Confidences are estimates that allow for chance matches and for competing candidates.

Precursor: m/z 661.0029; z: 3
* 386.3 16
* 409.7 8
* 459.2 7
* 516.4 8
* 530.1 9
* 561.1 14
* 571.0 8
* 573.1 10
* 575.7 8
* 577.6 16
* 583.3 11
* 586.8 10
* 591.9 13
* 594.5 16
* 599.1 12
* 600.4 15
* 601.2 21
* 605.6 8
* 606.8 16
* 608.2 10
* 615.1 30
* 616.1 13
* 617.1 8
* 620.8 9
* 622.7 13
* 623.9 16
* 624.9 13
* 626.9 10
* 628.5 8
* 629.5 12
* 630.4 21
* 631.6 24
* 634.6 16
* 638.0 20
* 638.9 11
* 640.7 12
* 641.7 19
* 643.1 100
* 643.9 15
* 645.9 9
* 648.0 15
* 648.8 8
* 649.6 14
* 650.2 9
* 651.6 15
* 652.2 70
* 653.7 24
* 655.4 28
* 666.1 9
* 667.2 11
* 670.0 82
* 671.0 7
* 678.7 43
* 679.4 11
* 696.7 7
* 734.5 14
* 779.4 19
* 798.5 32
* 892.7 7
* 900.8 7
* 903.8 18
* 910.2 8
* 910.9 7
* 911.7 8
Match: (+304.21)-QQQ(+0.98)QQQQHQQPNR (speculative); alternatively (+304.21)-QQQQ(+0.98)QQQHQQPNR (speculative); alternatively (+304.21)-QQQQQQQHQ(+0.98)QPNR (speculative); alternatively (+304.21)-Q(+0.98)QQQQQQHQQPNR (speculative)
Observed mass: 1979.987 Da
What each peak is for the first candidate:
386.3  y3
779.4  y6
670.0  b8 2+
734.5  b9 2+
798.5  b10 2+

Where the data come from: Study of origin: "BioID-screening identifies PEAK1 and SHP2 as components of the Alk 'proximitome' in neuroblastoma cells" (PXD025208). Taxon: Homo sapiens. The sample: strain: neuroblastoma cell line expressing inducible ALK-BirA*; material: cells; extract: streptavidin pull-down of biotinylated proteins. Enzymatic digestion was performed using trypsin. Instrument: Orbitrap Fusion Lumos (fragmentation by CID). The fragment scans are low resolution (about ±0.5 m/z).